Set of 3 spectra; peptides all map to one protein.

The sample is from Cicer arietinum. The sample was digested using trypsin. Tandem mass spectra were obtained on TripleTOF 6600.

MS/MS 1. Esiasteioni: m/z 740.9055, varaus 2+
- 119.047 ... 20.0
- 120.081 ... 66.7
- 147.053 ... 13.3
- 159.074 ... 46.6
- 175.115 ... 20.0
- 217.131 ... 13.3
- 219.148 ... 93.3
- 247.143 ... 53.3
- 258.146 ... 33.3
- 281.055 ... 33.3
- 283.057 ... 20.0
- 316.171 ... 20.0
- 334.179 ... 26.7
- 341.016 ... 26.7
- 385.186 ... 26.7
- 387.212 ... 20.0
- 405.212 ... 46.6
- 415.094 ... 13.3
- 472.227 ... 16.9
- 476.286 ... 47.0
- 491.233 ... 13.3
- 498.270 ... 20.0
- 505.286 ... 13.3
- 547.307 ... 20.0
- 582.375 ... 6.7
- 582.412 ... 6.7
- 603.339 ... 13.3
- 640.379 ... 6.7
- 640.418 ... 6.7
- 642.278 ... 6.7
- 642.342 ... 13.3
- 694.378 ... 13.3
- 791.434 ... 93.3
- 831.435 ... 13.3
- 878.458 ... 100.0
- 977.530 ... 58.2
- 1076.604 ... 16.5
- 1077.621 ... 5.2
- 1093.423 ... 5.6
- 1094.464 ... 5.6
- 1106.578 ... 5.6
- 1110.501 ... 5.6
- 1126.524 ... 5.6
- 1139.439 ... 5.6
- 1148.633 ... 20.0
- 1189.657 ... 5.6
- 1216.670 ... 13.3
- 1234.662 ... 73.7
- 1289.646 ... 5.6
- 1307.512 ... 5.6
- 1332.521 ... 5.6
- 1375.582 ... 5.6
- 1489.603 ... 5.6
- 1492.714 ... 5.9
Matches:
* FVSAVVSPFASLEK (almost certain)
Interpreted peaks: y8 = 878.458 | a2 = 219.148 | y7 = 791.434 | y12 = 1234.662 | imm F = 120.081 | y9 = 977.530 | b2 = 247.143 | int(SA) = 159.074 | b4 = 405.212 | y2-H2O = 258.146 | b3 = 334.179 | b3-H2O = 316.171 | y7-H2O++ = 387.212 | y5 = 547.307 | y10 = 1076.604 | b6 = 603.339 | y6 = 694.378 | y12-H2O = 1216.670

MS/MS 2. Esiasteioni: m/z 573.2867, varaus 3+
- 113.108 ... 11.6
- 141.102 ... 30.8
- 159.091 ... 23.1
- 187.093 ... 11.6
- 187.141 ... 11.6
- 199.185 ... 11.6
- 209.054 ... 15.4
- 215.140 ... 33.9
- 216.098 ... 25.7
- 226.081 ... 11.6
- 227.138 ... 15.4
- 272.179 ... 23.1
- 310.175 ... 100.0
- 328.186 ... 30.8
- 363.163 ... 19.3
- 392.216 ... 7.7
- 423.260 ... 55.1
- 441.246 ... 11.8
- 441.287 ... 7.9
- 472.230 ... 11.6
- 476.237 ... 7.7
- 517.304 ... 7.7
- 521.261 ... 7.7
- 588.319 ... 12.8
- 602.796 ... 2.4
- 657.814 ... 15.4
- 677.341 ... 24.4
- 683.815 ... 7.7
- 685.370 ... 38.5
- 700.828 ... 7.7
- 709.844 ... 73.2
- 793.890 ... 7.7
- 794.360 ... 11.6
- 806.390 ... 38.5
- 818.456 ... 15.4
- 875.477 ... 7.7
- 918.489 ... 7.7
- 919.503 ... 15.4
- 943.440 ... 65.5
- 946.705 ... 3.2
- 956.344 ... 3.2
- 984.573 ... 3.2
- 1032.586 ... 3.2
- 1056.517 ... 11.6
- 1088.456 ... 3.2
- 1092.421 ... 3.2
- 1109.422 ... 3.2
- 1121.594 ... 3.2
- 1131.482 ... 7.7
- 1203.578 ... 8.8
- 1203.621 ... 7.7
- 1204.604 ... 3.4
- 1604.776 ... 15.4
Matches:
* IWSQFLHEC(+57.02)TAGLR (almost certain)
Interpreted peaks: y12++ = 709.844 | y8 = 943.440 | y7 = 806.390 | y6 = 677.341 | imm W = 159.091 | a2 = 272.179 | int(SQF) = 363.163 | y11-NH3++ = 657.814 | y13 = 1604.776 | y8++ = 472.230 | y13-NH3++ = 794.360 | y9 = 1056.517 | y10 = 1203.578 | y5 = 517.304 | b8++ = 521.261 | y12-H2O++ = 700.828 | y13-H2O++ = 793.890

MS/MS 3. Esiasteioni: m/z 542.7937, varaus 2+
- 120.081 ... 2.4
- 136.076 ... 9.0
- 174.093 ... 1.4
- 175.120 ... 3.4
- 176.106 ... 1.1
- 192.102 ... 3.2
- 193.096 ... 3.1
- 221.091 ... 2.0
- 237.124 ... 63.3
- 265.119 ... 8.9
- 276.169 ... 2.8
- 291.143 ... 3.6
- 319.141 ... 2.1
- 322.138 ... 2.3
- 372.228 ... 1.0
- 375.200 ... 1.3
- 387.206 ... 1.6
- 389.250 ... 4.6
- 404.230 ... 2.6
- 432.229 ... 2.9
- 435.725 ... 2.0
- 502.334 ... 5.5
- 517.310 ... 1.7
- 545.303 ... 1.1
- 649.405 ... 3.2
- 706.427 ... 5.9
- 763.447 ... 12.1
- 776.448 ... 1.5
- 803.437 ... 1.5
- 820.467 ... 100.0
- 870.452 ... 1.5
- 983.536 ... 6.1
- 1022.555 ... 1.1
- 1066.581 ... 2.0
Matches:
* TYGGGFLITR (almost certain)
Interpreted peaks: y8 = 820.467 | a2 = 237.124 | y7 = 763.447 | imm Y = 136.076 | b2 = 265.119 | y9 = 983.536 | y6 = 706.427 | y4 = 502.334 | y3 = 389.250 | y1 = 175.120 | y5 = 649.405 | int(YG-CO) = 193.096 | y2 = 276.169 | imm F = 120.081 | b3 = 322.138 | int(GGGF) = 319.141 | int(YG) = 221.091 | y8-NH3 = 803.437 | y3-NH3 = 372.228

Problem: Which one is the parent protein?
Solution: Aminopeptidase (LOC101506534, A0A1S2Y9D8).

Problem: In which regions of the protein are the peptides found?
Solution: IWSQFLHECTAGLR (350-363), TYGGGFLITR (797-806), FVSAVVSPFASLEK (807-820).

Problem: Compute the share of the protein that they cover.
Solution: covered=38; length=875 residues; coverage=4%